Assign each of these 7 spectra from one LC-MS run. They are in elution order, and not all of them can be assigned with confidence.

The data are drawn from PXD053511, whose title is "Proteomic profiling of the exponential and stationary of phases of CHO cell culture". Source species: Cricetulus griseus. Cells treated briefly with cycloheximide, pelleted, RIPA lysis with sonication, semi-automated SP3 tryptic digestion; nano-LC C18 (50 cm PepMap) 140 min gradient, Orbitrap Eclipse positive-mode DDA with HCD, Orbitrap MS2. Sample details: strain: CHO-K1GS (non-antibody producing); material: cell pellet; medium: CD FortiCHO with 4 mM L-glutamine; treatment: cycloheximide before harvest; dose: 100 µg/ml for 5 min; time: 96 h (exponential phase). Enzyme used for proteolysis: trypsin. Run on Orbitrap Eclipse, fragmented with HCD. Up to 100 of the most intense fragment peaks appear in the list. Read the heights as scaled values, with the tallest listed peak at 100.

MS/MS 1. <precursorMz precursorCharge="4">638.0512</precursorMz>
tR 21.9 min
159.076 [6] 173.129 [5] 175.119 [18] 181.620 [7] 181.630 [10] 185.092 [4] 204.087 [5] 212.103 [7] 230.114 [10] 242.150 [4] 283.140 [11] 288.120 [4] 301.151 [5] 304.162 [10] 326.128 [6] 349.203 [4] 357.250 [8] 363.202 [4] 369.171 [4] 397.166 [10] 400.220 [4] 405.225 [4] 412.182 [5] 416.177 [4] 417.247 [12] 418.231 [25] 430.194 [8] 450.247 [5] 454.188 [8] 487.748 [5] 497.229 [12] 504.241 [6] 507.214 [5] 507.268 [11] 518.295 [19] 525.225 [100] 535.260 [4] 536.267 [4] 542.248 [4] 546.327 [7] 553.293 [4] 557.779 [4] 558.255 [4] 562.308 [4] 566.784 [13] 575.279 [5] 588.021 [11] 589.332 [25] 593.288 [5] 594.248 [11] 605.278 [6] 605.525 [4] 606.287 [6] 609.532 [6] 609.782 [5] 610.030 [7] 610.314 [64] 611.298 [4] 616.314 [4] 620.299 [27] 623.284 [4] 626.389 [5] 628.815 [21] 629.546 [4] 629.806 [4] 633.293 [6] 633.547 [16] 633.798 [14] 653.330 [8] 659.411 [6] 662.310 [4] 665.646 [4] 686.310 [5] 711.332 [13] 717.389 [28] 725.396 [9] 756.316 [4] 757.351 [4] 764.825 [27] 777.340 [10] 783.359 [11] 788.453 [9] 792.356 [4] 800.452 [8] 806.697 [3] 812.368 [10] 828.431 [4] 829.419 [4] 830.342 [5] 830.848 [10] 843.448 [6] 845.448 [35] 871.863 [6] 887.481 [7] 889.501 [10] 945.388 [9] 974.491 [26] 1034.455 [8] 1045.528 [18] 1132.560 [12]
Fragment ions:
- 173.129: a2
- 400.220: y4-H2O
- 418.231: y4
- 546.327: y5
- 609.532: y22⁴⁺
- 609.782: y22⁴⁺+i
- 610.030: y22⁴⁺+2i
- 611.298: y17³⁺
- 633.293: precursor-H2O⁴⁺
- 633.547: precursor-NH3⁴⁺
- 633.798: precursor-NH3⁴⁺+i
- 653.330: y12²⁺
- 659.411: y6
- 665.646: y18³⁺
- 711.332: y19³⁺
- 756.316: b14-NH3²⁺
- 764.825: b14²⁺
- 783.359: y21³⁺
- 788.453: y7
- 812.368: y22³⁺
- 830.342: b15²⁺
- 830.848: b15²⁺+i
- 871.863: b16-H2O²⁺
- 889.501: y8
- 945.388: b17²⁺
Assignment: LSSEHYSSQSHGNNMTELKPSSK with an M+1 precursor
Assignment confidence: 99%
Mods: none | Molecular formula: C105H166N32O40S | Theoretical neutral mass: 2547.1660 Da | Protein: AF4/FMR2 family member 4 isoform X3 (Aff4, A0A8C2MF65) | Species: Cricetulus griseus

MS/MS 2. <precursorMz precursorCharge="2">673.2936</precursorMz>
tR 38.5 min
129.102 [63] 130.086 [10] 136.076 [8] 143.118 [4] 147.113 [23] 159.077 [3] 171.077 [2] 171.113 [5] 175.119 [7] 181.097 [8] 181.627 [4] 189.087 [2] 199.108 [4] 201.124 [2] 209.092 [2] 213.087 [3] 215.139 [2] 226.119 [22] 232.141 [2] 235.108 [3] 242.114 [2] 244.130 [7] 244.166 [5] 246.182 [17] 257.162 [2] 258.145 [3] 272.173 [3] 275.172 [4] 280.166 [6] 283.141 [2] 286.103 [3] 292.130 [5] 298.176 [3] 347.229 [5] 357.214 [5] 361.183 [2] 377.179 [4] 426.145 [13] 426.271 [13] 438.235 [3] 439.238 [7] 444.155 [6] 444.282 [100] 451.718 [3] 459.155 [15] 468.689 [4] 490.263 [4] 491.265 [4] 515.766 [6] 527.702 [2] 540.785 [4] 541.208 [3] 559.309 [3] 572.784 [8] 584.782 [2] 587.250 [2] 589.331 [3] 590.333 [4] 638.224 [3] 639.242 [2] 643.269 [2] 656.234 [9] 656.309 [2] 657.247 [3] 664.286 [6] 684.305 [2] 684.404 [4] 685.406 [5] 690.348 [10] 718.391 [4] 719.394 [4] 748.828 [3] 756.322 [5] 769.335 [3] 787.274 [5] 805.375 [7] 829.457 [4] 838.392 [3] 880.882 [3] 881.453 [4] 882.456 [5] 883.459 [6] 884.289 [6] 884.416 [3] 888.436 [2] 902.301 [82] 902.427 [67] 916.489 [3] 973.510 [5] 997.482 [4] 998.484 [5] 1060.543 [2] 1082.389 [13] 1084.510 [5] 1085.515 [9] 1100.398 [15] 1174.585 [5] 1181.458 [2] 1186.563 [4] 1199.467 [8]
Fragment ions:
- 129.102: y1-H2O
- 130.086: y1-NH3
- 147.113: y1
- 171.113: int PT-CO
- 181.097: int PT-H2O
- 199.108: int PT
- 201.124: int TV
- 213.087: int PD
- 244.130: int DK
- 246.182: y2
- 280.166: int PTV-H2O
- 298.176: int PTV
- 347.229: y3
- 426.145: b4-H2O
- 426.271: y4-H2O
- 444.155: b4
- 444.282: y4
- 451.718: y8²⁺
- 459.155: int PDMD
- 515.766: y9²⁺
- 541.208: b5
- 559.309: y5
- 638.224: b6-H2O
- 656.234: b6
- 664.286: precursor-H2O²⁺
- 690.348: y6
- 787.274: b7
- 805.375: y7
- 884.289: b8-H2O
- 884.416: y8-H2O
- 902.301: b8
- 902.427: y8
- 1082.389: b10-H2O
- 1100.398: b10
- 1181.458: b11-H2O
- 1199.467: b11
Assignment: C[Pyro-carbamidomethyl]GDKPDMDPTVK
Assignment confidence: 70%
Other candidates: anything else - 30%

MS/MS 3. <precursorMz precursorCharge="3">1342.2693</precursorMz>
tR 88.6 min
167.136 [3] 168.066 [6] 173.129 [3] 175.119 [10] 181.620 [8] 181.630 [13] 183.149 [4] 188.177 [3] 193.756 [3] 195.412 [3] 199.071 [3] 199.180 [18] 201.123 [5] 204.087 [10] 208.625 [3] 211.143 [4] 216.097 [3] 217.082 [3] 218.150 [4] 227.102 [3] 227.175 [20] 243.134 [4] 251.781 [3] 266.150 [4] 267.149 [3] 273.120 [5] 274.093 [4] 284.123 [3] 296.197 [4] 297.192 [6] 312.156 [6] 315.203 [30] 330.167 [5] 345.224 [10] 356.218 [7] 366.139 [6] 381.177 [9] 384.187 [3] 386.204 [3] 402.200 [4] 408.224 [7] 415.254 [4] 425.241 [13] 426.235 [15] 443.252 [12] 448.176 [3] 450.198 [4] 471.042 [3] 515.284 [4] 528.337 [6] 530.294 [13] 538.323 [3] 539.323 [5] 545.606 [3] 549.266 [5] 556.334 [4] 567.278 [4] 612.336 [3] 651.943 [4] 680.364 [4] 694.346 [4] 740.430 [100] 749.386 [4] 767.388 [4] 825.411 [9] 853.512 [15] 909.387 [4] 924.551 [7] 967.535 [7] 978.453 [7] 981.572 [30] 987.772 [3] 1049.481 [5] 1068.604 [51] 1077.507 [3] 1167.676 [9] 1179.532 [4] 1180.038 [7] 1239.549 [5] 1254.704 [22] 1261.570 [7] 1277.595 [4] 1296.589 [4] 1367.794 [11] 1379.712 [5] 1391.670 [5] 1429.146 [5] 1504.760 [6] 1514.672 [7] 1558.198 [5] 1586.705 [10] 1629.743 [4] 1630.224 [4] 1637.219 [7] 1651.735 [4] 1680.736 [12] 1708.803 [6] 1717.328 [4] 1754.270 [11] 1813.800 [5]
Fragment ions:
- 173.129: a2
- 175.119: y1
- 201.123: b2
- 312.156: y5²⁺
- 345.224: y3
- 386.204: b4
- 694.346: y6
- 978.453: y17²⁺
- 1049.481: y9
- 1179.532: y21²⁺
- 1180.038: y21²⁺+i
- 1296.589: y23²⁺
- 1514.672: y27²⁺
- 1558.198: y28²⁺
- 1586.705: y29²⁺
- 1637.219: y30²⁺
- 1680.736: y31²⁺
- 1754.270: y32²⁺
Assignment: LSGQMFSTGSGN[Deamidated]TYAYGVMDSGYRQDLSPEEAYDLGR with an M+1 precursor
Assignment confidence: 90%
Mods: deamidation on N12 | Molecular formula: C172H255N45O63S2 | Theoretical neutral mass: 4022.7575 Da

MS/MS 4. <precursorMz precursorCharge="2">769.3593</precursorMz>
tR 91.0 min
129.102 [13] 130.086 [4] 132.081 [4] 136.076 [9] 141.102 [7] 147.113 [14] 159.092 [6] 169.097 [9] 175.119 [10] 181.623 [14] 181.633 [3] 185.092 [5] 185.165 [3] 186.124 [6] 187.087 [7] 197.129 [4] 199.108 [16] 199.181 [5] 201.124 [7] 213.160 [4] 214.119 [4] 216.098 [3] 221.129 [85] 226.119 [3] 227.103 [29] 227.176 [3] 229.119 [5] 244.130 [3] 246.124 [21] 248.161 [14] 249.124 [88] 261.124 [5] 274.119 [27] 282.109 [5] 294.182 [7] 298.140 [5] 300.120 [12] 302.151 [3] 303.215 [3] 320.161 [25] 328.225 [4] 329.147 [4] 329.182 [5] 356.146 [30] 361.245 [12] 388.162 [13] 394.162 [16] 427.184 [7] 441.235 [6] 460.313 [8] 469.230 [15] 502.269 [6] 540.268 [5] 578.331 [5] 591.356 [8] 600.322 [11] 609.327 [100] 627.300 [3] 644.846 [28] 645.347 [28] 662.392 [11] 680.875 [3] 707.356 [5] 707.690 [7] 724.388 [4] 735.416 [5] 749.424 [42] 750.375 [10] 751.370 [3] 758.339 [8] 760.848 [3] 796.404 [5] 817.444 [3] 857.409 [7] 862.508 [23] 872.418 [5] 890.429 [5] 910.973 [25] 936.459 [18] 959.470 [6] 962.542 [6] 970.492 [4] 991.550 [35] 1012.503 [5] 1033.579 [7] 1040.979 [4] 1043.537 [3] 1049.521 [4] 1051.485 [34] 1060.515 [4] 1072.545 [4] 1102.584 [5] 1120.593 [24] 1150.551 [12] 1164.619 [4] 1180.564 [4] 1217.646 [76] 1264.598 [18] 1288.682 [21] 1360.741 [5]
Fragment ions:
- 129.102: y1-H2O
- 130.086: y1-NH3
- 147.113: y1
- 159.092: immonium W
- 246.124: a2
- 274.119: b2
- 294.182: y2
- 388.162: b3
- 578.331: y5
- 750.375: y7
- 760.848: precursor-NH3²⁺
- 936.459: y8
- 1051.485: y9
- 1150.551: y10
- 1264.598: y11
Assignment: SWNVDWGDNGLFK
Assignment confidence: 90%
Mods: none | Molecular formula: C71H96N18O21 | Theoretical neutral mass: 1536.6997 Da | Protein: Cathepsin B (Ctsb, G3H0L9) | Species: Cricetulus griseus

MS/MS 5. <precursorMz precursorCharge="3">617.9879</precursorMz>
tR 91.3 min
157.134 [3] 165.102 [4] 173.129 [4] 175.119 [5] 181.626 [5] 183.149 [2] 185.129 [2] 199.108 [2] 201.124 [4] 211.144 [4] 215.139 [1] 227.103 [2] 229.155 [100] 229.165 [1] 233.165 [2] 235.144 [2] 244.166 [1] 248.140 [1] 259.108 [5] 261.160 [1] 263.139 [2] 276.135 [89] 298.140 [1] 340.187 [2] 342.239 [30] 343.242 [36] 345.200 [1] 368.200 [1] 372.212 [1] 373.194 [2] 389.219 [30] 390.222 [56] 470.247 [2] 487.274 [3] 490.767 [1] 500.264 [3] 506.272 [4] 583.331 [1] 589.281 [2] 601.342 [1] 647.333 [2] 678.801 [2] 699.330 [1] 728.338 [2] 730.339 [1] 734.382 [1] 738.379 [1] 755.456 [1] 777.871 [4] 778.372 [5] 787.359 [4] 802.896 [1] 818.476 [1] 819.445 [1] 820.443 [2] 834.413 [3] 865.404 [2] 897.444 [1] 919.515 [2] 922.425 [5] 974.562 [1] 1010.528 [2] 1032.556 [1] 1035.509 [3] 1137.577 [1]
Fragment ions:
- 157.134: a2
- 185.129: b2
- 589.281: y5
- 678.801: y12²⁺
- 728.338: y13²⁺
- 777.871: y14²⁺
- 778.372: y14²⁺+i
- 834.413: y15²⁺
Assignment: ALIVVPYAEGVIPDETK with a calcium ion in place of two protons (+37.947 Da) (unlocalised)
Assignment confidence: 25%
Other candidates: anything else - 75%

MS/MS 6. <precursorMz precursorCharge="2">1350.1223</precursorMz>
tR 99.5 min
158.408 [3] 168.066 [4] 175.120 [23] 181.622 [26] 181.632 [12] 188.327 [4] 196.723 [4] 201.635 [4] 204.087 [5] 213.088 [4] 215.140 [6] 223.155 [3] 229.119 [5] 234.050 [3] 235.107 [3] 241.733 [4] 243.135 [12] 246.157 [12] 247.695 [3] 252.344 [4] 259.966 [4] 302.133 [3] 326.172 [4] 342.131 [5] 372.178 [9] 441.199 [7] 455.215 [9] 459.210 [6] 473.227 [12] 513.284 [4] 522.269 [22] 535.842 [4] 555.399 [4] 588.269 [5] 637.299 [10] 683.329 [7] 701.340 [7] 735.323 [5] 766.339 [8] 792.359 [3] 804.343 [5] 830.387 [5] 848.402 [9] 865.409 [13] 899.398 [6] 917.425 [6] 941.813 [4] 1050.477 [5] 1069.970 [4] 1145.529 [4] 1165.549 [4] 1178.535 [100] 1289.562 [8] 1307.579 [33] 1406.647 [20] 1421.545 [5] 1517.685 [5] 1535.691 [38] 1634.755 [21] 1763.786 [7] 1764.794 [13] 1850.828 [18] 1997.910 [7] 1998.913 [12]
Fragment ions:
- 175.120: y1
- 215.140: a2
- 229.119: int LD
- 235.107: int FS
- 243.135: b2
- 246.157: y2
- 326.172: int VEP
- 372.178: b3
- 455.215: b4-H2O
- 459.210: int ETLD
- 473.227: b4
- 522.269: y4
- 637.299: y5
- 683.329: b6-H2O
- 701.340: b6
- 766.339: y6
- 848.402: b7
- 865.409: y7
- 917.425: b8-H2O
- 1178.535: y10
- 1289.562: y11-H2O
- 1307.579: y11
- 1406.647: y12
- 1517.685: y13-H2O
- 1535.691: y13
- 1634.755: y14
- 1850.828: y16
- 1997.910: y17
- 1998.913: y17+i
Assignment: LEETLDFSEVEVEPSEVEDFEAR with an M+1 precursor
Assignment confidence: 99%
Mods: none | Molecular formula: C117H176N26O47 | Theoretical neutral mass: 2697.2181 Da

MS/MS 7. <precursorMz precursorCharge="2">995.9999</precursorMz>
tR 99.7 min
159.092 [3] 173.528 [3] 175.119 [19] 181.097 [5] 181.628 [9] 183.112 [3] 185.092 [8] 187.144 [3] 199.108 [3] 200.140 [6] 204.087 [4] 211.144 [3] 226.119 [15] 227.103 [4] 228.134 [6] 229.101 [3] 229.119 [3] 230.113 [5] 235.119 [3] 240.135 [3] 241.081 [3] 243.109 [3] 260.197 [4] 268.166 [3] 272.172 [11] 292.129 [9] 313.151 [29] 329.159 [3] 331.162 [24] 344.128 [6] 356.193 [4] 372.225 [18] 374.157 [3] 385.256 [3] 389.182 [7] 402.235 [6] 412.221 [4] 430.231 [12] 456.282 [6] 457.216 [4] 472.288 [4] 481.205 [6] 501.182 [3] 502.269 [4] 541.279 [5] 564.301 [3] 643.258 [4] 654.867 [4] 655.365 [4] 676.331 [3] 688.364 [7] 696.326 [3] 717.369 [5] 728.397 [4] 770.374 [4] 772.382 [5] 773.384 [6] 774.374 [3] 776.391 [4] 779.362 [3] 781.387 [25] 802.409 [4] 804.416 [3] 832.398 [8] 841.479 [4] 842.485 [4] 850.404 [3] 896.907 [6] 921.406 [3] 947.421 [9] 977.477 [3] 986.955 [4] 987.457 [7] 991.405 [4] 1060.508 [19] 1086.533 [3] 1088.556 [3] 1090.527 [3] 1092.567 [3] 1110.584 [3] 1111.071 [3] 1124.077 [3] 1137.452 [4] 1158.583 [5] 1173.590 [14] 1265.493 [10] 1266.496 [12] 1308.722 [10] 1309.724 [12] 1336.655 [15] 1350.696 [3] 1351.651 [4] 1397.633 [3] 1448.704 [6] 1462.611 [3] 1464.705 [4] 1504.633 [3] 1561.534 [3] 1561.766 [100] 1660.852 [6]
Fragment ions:
- 175.119: y1
- 185.092: b2-H2O
- 200.140: int QV-CO
- 226.119: int PQ
- 228.134: int QV
- 229.119: int LD
- 230.113: int TQ
- 292.129: int QY
- 313.151: b3-H2O
- 329.159: y3
- 331.162: b3
- 389.182: int PQY
- 402.235: a4
- 412.221: b4-H2O
- 430.231: b4
- 457.216: y4
- 502.269: int PQYI
- 717.369: y6
- 772.382: y13-H2O²⁺
- 781.387: y13²⁺
- 832.398: y7
- 947.421: y8
- 1060.508: y9
- 1173.590: y10
- 1336.655: y11
- 1464.705: y12
- 1561.766: y13
Assignment: TTQVPQYILDDFIQN[Ammonia-loss]GR
Assignment confidence: 60%
Other candidates: TTQVPQYILDDFIQ[Ammonia-loss]NGR - 15%; anything else - 25%